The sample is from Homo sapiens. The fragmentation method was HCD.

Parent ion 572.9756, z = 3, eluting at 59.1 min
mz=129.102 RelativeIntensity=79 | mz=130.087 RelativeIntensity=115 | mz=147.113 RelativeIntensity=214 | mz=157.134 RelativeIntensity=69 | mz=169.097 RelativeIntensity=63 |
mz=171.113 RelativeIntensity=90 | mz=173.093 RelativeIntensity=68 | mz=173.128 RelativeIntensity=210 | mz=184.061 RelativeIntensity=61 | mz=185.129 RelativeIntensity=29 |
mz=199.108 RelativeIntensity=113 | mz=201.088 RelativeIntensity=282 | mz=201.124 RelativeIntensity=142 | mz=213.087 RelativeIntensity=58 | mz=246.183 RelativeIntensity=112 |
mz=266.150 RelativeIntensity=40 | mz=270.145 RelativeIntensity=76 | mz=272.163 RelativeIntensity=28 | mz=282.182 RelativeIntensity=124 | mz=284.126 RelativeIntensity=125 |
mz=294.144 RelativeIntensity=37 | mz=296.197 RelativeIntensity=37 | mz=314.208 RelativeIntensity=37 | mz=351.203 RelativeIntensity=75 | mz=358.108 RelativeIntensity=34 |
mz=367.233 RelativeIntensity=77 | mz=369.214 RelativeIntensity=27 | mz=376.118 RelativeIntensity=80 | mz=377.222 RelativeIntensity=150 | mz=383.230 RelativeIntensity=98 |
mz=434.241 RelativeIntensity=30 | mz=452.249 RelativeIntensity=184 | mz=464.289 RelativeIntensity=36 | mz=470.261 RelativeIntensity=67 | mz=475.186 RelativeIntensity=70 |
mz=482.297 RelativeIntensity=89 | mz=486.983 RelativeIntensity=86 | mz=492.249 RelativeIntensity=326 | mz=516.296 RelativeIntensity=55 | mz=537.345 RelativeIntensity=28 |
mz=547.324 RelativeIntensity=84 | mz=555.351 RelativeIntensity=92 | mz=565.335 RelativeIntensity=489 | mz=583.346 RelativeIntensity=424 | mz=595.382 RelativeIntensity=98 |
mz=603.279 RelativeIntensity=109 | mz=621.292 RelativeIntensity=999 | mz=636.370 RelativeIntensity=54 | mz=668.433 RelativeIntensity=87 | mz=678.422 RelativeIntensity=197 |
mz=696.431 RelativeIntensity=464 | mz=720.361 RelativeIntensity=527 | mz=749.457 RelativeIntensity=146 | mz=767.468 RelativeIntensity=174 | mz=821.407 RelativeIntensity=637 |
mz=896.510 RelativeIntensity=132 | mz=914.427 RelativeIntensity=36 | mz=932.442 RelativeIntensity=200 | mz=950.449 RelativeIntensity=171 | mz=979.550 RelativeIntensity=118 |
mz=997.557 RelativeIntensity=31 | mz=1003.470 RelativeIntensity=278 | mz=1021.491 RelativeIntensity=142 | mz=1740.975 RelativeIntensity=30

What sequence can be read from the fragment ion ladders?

The neutral mass calculated from the precursor m/z 572.9756 and charge 3+ is 1715.905 Da.

y ions: C-terminus first, starting mass water plus a proton (19.018):
y1 147.113: +128.095 = K
y2 246.183: +99.070 = V
y3 377.222: +131.039 = M
y4 492.249: +115.027 = D
y5 621.292: +129.043 = E
y6 720.361: +99.069 = V
y7 821.407: +101.046 = T
y8 950.449: +129.042 = E
y9 1021.491: +71.042 = A
What is left from the last y ion to MH+: 695.42 = residues left unassigned

The b series goes from the N-terminus, and its starting value is a proton (1.007):
b2 199.108: +198.101 = a gap that fits P + T (order open)
b3 270.145: +71.037 = A
b4 383.230: +113.085 = L/I
b5 470.261: +87.031 = S
b6 583.346: +113.085 = L/I
b7 696.431: +113.085 = L/I
b8 767.468: +71.037 = A
b9 896.510: +129.042 = E
b10 997.557: +101.047 = T

Reading, N- to C-terminus: {198.101}ALSLLAETVEDMVK (unresolved stretches are given as masses). I and L are not distinguished.

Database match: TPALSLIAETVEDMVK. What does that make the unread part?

Gap 198.101 -> TP (198.100)
Its calculated mass is 1715.902 Da, and the precursor gives 1715.905.

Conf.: confident, 99%
Identified fragments: 147.113 -> y1, 246.183 -> y2, 377.222 -> y3, 492.249 -> y4, 621.292 -> y5, 720.361 -> y6, 821.407 -> y7, 950.449 -> y8, 1021.491 -> y9, 199.108 -> b2, 270.145 -> b3, 383.230 -> b4, 470.261 -> b5, 583.346 -> b6, 696.431 -> b7, 767.468 -> b8, 896.510 -> b9, 997.557 -> b10, 129.102 -> y1-H2O, 130.087 -> y1-NH3, 603.279 -> y5-H2O, 932.442 -> y8-H2O, 1003.470 -> y9-H2O, 452.249 -> b5-H2O, 565.335 -> b6-H2O, 678.422 -> b7-H2O, 749.457 -> b8-H2O, 979.550 -> b10-H2O, 171.113 -> a2, 555.351 -> a6, 668.433 -> a7, 157.134 -> AL-CO internal, 169.097 -> PA internal, 173.093 -> AE-CO internal, 173.128 -> LS-CO internal, 185.129 -> AL internal, 201.088 -> AE internal, 201.124 -> LS internal, 272.163 -> ALS internal, 282.182 -> PAL internal, 296.197 -> LSL-H2O internal, 314.208 -> LSL internal, 358.108 -> EDM-H2O internal, 369.214 -> PALS internal, 376.118 -> EDM internal, 475.186 -> VEDM internal, 482.297 -> PALSL internal, 595.382 -> PALSLI internal